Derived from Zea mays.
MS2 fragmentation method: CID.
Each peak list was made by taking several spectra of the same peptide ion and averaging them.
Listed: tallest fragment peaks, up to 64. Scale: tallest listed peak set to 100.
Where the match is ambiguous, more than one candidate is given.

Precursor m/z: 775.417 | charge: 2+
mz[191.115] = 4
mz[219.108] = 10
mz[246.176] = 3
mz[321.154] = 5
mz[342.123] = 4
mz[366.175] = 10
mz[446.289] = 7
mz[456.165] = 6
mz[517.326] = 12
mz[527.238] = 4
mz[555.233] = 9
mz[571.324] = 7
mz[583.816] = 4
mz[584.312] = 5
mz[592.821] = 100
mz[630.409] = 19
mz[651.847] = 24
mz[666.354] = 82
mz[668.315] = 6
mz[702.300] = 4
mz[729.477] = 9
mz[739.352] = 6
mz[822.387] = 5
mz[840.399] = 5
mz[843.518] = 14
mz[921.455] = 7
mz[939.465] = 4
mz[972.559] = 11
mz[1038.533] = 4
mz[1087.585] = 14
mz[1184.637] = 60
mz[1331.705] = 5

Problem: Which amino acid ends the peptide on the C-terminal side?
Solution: K, that is, lysine.

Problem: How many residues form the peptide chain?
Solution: Peptide length = 14 residues.

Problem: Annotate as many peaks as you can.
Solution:
191.12 a2
219.11 b2
246.18 y2
342.12 int PDE
366.18 b3
446.29 y4
456.17 int PDEN
517.33 y5
555.23 int PDENV
583.82 y11-18(2+)
584.31 y11-17(2+)
592.82 y11(2+)
630.41 y6
666.35 y12(2+)
668.32 int PDENVL
729.48 y7
843.52 y8
972.56 y9
1087.59 y10
1184.64 y11
1331.71 y12

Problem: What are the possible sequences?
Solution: AFFPDENVLATVVK, probability 99%

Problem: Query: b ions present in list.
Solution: b2 and b3.